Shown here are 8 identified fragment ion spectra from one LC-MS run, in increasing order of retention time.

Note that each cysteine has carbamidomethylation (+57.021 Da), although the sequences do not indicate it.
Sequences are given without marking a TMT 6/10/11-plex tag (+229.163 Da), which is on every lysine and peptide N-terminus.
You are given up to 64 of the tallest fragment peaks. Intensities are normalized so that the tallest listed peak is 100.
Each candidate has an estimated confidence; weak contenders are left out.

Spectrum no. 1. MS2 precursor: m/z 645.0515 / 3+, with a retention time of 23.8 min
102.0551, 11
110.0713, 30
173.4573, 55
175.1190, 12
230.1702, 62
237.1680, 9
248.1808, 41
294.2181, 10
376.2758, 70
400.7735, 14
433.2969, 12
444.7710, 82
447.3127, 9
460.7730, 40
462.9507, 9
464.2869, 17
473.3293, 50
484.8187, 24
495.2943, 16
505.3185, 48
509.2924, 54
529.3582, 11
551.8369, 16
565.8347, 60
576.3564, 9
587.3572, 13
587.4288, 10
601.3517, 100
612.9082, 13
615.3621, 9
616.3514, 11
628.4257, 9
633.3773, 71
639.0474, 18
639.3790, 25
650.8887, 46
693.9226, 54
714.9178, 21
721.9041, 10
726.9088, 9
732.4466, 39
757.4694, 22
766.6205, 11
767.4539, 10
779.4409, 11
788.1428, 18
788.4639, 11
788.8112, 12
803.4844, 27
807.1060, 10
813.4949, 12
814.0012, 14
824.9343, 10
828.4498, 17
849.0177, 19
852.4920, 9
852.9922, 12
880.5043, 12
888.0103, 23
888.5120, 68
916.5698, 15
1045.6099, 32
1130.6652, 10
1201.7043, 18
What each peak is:
102.0551,imm E
230.1702,whole tag
294.2181,b1++
376.2758,y1
444.7710,b3++
505.3185,y2
509.2924,b4++
565.8347,b5++
587.4288,b1
601.3517,b6++
615.3621,y3-H2O
616.3514,y3-NH3
633.3773,y3
639.0474,p-H2O+++
639.3790,p-NH3+++
650.8887,b7++
714.9178,b8++
732.4466,y4
779.4409,b9++
803.4844,y5
916.5698,y6
1045.6099,y7
1130.6652,b5
1201.7043,b6
Peptide: KWDELAVQEK
How sure: secure
Next best: -

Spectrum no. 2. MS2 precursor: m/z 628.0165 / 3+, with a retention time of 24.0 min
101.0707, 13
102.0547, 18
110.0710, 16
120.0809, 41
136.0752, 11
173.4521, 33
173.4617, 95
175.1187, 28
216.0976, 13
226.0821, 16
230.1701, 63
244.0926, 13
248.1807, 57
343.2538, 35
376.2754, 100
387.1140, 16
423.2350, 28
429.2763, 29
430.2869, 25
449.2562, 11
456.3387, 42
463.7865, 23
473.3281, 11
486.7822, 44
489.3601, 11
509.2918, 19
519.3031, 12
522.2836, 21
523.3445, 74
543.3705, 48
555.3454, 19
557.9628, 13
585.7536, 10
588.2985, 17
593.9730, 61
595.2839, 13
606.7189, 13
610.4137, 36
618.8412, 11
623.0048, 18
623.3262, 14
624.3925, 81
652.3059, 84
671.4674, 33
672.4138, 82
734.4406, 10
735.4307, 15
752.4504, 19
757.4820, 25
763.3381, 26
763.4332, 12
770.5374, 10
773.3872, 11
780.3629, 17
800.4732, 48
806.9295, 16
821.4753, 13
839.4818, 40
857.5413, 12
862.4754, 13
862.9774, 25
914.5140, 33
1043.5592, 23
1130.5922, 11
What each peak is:
101.0707,imm Q
102.0547,imm E
120.0809,imm F
230.1701,whole tag
343.2538,b1
376.2754,y1
430.2869,b2
523.3445,y2
543.3705,b3
624.3925,y3
672.4138,b4
734.4406,y4-H2O
735.4307,y4-NH3
752.4504,y4
800.4732,b5
821.4753,y5-H2O
839.4818,y5
914.5140,b6
1043.5592,b7
1130.5922,b8
Peptide: ISLEQNESQTFK
How sure: secure
Next best: -

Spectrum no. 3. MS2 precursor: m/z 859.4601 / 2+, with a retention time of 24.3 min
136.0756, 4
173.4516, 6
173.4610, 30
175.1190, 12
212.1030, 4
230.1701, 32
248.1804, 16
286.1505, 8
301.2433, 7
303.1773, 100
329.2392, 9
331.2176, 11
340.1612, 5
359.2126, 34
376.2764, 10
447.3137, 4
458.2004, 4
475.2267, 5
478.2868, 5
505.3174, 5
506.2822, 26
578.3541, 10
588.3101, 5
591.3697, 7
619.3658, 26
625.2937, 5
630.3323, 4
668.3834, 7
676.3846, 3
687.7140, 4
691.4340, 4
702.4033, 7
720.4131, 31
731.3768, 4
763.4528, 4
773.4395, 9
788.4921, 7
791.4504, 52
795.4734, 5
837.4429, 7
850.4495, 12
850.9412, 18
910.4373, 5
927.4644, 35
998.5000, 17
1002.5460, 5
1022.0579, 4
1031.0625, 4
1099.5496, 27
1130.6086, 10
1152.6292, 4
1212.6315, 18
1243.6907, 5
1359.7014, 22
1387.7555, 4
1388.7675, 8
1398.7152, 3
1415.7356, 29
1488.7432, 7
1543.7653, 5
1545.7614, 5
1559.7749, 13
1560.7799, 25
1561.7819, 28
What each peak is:
175.1190,y1
212.1030,internal PN
230.1701,whole tag
286.1505,y2-NH3
303.1773,y2
331.2176,a1
340.1612,internal PNQ
359.2126,b1
458.2004,y4-NH3
475.2267,y4
478.2868,a2
506.2822,b2
588.3101,y5
591.3697,a3
619.3658,b3
625.2937,internal PNQLGD
702.4033,b4-H2O
720.4131,b4
763.4528,a5
773.4395,b5-H2O
791.4504,b5
850.4495,p-H2O++
850.9412,p-NH3++
910.4373,y8-NH3
927.4644,y8
998.5000,y9
1002.5460,b7
1099.5496,y10
1130.6086,b8
1212.6315,y11
1243.6907,b9
1359.7014,y12
1398.7152,b11-NH3
1415.7356,b11
Peptide: EFLTAPNQLGDQR
How sure: secure
Next best: -

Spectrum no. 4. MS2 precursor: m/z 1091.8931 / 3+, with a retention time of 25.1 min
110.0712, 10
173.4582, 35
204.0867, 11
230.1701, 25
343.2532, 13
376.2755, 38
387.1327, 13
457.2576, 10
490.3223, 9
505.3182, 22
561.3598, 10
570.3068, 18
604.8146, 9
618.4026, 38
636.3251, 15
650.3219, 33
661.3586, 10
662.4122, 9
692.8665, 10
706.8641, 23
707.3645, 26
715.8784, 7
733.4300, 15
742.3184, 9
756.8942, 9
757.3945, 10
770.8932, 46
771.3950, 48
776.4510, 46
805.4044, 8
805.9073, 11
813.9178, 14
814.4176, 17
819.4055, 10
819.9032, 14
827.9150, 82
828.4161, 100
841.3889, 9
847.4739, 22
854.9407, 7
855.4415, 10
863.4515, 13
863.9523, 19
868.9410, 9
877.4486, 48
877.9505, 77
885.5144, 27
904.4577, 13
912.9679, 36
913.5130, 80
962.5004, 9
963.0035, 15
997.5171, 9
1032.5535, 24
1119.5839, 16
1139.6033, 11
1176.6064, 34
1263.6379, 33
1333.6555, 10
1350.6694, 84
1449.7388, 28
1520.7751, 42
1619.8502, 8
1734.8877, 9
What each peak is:
110.0712,imm H
230.1701,whole tag
343.2532,b1
376.2755,y1
387.1327,internal PEC
457.2576,b6++
490.3223,b2
505.3182,y2
561.3598,b3
570.3068,b8++
618.4026,y3
650.3219,b9++
662.4122,b4
706.8641,b10++
707.3645,b10++ M+1
733.4300,y4
742.3184,internal PECLQN
770.8932,b11++
771.3950,b11++ M+1
776.4510,b5
819.4055,b12-NH3++
819.9032,b12-NH3++ M+1
827.9150,b12++
828.4161,b12++ M+1
847.4739,y5
868.9410,b13-NH3++
877.4486,b13++
877.9505,b13++ M+1
885.5144,a6
904.4577,b14-NH3++
912.9679,b14++
913.5130,b6
962.5004,b15++
963.0035,b15++ M+1
1032.5535,y7
1119.5839,y8
1139.6033,b8
1176.6064,y9
1263.6379,y10
1333.6555,y11-NH3
1350.6694,y11
1449.7388,y12
1520.7751,y13
1619.8502,y14
Peptide: LFATNHPECLQNVAVSSGSGQNDLEK
How sure: secure
Next best: -

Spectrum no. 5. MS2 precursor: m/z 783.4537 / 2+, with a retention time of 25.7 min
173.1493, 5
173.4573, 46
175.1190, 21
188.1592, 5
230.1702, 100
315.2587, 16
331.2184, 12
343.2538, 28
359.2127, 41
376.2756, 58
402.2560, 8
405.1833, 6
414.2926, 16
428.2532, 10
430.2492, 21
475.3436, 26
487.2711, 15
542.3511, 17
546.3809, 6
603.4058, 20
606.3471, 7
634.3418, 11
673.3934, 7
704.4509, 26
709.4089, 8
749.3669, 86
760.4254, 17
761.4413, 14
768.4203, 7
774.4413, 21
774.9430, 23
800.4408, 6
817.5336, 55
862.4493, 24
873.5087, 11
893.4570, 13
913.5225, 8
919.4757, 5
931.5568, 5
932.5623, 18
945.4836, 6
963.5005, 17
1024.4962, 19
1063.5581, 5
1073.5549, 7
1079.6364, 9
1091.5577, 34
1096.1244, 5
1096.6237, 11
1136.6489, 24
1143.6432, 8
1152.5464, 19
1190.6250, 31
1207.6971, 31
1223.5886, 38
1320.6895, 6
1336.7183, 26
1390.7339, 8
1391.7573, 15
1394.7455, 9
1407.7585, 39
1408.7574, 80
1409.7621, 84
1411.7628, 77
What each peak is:
230.1702,whole tag
331.2184,a1
359.2127,b1
376.2756,y1
402.2560,a2
430.2492,b2
475.3436,y2
487.2711,b3
603.4058,y3
606.3471,a4
634.3418,b4
704.4509,y4
749.3669,b5
774.4413,p-H2O++
774.9430,p-NH3++
817.5336,y5
862.4493,b6
932.5623,y6
945.4836,b7-H2O
963.5005,b7
1063.5581,a8
1073.5549,b8-H2O
1079.6364,y7
1091.5577,b8
1136.6489,y8
1190.6250,b9
1207.6971,y9
Peptide: EAGFDLTQVK
How sure: secure
Next best: -
Another precursor seems to contribute: LAQMSICSSLAR (2+, m/z 783.43): y1 175.1190, b2 414.2926, b3 542.3511, b4 673.3934, b5 760.4254, b6 873.5087, y8 893.4570, y9 1024.4962, y10 1152.5464, y11 1223.5886, b10 1320.6895

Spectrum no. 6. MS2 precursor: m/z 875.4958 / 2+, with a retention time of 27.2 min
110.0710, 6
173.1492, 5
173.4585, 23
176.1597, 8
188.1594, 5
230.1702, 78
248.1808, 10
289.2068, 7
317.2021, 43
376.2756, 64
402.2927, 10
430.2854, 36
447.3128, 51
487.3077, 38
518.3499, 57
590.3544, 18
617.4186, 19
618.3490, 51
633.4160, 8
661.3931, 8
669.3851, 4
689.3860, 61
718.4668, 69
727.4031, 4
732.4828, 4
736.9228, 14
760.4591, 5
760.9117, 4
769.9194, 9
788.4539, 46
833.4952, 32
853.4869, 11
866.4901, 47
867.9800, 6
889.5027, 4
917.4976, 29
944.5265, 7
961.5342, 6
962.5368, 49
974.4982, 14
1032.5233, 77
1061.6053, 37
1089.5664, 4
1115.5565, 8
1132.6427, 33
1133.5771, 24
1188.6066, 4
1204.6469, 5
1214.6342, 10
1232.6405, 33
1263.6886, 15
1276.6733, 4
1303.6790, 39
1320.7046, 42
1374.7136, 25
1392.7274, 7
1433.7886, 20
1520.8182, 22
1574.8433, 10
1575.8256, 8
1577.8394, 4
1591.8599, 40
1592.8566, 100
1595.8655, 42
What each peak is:
230.1702,whole tag
289.2068,a1
317.2021,b1
376.2756,y1
402.2927,a2
430.2854,b2
447.3128,y2
487.3077,b3
518.3499,y3
590.3544,a4
617.4186,y4
618.3490,b4
661.3931,a5
689.3860,b5
718.4668,y5
760.4591,a6
788.4539,b6
833.4952,y6
866.4901,p-H2O++
889.5027,a7
917.4976,b7
944.5265,y7-H2O
962.5368,y7
1032.5233,b8
1061.6053,y8
1115.5565,b9-H2O
1132.6427,y9
1133.5771,b9
1204.6469,a10
1214.6342,b10-H2O
1232.6405,b10
1263.6886,y10
1303.6790,b11
1320.7046,y11
1374.7136,b12
1433.7886,y12
Peptide: SLGMAVEDTVAAK
How sure: secure
Next best: -

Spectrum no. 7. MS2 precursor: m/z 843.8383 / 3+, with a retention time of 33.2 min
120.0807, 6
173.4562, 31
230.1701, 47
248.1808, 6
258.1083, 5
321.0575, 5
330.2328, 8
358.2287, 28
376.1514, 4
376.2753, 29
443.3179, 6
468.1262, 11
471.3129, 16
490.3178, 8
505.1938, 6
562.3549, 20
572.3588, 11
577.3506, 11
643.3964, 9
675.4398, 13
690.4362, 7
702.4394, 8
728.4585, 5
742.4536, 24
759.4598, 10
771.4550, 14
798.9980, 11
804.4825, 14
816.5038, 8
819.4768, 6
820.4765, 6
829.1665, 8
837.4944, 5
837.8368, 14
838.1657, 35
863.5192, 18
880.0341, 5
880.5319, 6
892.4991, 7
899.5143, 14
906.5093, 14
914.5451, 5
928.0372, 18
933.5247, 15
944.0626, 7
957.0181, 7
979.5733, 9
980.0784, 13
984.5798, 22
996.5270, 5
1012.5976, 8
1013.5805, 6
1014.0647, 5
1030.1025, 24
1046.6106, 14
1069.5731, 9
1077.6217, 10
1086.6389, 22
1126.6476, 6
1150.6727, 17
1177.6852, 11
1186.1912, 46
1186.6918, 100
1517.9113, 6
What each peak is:
230.1701,whole tag
330.2328,a1
358.2287,b1
376.2753,y1
443.3179,a2
471.3129,b2
562.3549,y2
572.3588,b3
643.3964,b4
675.4398,y3
702.4394,y7++
742.4536,b9++
759.4598,y8++
771.4550,b5
798.9980,b10++
804.4825,y4
837.8368,p-H2O+++
838.1657,p-NH3+++
863.5192,b11++
880.0341,y10++
880.5319,y10++ M+1
899.5143,b6
928.0372,b12++
933.5247,y5
944.0626,y11++
979.5733,y12++
980.0784,y12++ M+1
984.5798,b13++
1012.5976,b7
1030.1025,y13++
1046.6106,y6
1077.6217,b14++
1086.6389,y14++
1126.6476,b8
1517.9113,y8
Peptide: QITAQQINKLEELWK
How sure: secure
Next best: -

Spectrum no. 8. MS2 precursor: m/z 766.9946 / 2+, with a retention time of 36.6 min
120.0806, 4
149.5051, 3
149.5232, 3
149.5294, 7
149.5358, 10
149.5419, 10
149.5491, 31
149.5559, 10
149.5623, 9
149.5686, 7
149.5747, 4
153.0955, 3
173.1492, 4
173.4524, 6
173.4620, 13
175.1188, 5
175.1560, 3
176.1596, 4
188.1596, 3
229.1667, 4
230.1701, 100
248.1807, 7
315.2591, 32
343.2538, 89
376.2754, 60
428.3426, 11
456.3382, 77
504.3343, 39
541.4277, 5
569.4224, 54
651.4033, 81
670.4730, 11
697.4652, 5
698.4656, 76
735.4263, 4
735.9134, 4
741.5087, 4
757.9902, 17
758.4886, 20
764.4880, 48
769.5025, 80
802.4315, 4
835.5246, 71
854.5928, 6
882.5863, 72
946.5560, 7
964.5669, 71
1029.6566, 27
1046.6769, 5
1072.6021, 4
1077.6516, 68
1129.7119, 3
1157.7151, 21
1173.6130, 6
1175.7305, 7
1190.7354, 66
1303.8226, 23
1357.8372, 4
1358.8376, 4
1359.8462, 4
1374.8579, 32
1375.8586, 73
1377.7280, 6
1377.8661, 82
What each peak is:
120.0806,imm F
230.1701,whole tag
315.2591,a1
343.2538,b1
376.2754,y1
428.3426,a2
456.3382,b2
504.3343,y2
541.4277,a3
569.4224,b3
651.4033,y3
670.4730,a4
698.4656,b4
741.5087,a5
757.9902,p-H2O++
758.4886,p-NH3++
764.4880,y4
769.5025,b5
835.5246,y5
854.5928,a6
882.5863,b6
946.5560,y6-H2O
964.5669,y6
1029.6566,b7
1077.6516,y7
1129.7119,a8
1157.7151,b8
1190.7354,y8
Peptide: LLLEAIFQK
How sure: secure
Next best: -

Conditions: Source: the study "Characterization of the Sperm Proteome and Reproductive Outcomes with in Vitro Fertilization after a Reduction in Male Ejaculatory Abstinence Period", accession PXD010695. The sample was sourced from Homo sapiens. Enzyme: trypsin. Setup: Orbitrap Fusion, HCD.